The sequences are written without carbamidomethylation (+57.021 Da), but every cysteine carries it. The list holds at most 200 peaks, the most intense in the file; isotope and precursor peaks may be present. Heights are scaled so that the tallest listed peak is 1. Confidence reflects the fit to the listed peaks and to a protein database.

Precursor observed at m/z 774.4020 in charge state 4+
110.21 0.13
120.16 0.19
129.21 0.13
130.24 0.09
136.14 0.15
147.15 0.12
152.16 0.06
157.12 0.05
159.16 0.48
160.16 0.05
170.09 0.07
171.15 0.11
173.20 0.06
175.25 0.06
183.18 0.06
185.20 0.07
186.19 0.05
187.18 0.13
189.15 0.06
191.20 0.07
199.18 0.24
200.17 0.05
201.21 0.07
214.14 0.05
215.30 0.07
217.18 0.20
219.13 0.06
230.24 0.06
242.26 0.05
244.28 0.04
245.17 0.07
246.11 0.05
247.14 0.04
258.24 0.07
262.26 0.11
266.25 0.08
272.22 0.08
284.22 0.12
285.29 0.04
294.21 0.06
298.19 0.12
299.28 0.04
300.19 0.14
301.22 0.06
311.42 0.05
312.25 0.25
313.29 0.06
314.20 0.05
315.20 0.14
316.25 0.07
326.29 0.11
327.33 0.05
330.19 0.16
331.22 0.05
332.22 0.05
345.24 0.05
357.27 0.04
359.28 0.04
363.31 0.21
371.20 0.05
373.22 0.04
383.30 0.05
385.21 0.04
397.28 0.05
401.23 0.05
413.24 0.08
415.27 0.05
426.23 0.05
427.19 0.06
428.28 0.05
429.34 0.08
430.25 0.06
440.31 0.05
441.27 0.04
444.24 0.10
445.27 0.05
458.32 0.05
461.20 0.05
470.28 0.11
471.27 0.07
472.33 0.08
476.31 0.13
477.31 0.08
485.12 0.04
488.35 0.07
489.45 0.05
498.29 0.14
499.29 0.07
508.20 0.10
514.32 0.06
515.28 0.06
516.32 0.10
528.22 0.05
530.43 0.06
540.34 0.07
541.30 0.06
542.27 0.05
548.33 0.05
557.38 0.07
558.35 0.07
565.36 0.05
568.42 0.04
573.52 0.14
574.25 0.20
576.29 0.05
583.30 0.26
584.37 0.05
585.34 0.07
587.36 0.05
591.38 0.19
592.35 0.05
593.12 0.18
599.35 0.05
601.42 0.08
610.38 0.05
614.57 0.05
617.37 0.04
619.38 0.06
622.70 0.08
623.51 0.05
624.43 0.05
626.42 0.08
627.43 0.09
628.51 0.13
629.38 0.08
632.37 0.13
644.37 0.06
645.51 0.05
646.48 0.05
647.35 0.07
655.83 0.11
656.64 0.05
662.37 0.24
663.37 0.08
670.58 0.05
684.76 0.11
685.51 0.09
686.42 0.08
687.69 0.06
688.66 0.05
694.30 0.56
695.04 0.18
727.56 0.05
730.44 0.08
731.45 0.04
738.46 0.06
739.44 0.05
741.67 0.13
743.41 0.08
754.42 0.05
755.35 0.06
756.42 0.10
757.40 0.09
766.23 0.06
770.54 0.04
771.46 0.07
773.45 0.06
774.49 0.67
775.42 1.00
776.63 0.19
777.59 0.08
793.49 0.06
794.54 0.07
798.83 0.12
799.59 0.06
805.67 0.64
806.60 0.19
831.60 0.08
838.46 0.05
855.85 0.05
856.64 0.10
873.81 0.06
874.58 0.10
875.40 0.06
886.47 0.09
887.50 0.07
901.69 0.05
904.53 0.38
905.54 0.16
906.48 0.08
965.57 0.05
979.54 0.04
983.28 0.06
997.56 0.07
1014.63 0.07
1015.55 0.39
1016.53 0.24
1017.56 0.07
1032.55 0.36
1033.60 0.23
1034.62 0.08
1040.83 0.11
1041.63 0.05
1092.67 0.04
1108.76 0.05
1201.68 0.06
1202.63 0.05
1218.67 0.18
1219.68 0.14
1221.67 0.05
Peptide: SDRIDRDVINALIAGHFADPFSVLGMHK
Assignment confidence: 0.99
Mods: none
Calculated mass: 3093.5818 Da
Precursor mass error: -0.9 ppm
Matched intensity: 17%
Bonds covered: 13 of 27
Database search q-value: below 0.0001
Source protein: 1,4-alpha-glucan branching enzyme GlgB (glgB, Q8X6X6)
Protein positions: 2-29
Taxon: Escherichia coli
Neutral mass: 3093.579 Da
Order taken from the database: S1-R3, I4-D5, D7-G15, P20-F21, S22-V23, L24-G25
Explained peaks:
147.15 y1 +K
284.22 y2 +H
415.27 y3 +M
585.34 y5 +LG
771.46 y7 +SV
1015.55 y9 +PF
1201.68 y11 +AD
359.28 b3 +SDR
587.36 b5 +ID
743.41 b6 +R
805.67 b15++
583.30 b16+++ +H
983.28 b18++ +FA
1040.83 b19++ +D
694.30 b19+++
754.42 y7-NH3
472.33 y4 or b4
110.21 imm H
120.16 imm F
1016.53 y9 iso1
1202.63 y11 iso1

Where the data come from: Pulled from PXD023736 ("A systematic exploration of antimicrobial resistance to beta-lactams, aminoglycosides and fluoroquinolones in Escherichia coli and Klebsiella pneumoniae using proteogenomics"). In terms of species, the sample is from Escherichia coli. Conditions of this sample: material: cell pellet; medium: Mueller-Hinton II broth; time: overnight culture. Protein cleavage by trypsin. Instrument: Orbitrap Fusion Lumos; fragmentation: HCD. Low-resolution MS/MS; allow 0.5 m/z on fragment masses.